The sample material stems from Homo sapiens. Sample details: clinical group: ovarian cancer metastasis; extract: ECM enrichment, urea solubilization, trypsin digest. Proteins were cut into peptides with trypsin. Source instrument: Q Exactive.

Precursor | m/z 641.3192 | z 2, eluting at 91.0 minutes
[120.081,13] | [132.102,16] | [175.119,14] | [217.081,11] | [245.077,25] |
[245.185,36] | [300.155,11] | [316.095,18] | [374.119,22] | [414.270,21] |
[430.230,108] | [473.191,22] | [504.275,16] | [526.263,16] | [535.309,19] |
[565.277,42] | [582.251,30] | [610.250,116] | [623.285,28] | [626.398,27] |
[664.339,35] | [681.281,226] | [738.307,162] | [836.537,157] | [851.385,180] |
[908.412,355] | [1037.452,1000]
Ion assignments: 132.102 = y1; 217.081 = a2; 245.077 = b2; 245.185 = y2; 300.155 = internal LGE; 374.119 = b3; 473.191 = b4; 582.251 = a5; 610.250 = b5; 681.281 = b6; 738.307 = b7; 851.385 = b8; 908.412 = b9; 1037.452 = b10
First choice: DEEVHAGLGELL [near certain]
Mods: none
Molecular formula: C55H88N14O21
From protein: Serpin H1 (SERPINH1, P50454)
Organism: Homo sapiens
Neutral mass: 1280.624 Da
Order taken from the database: D1-E2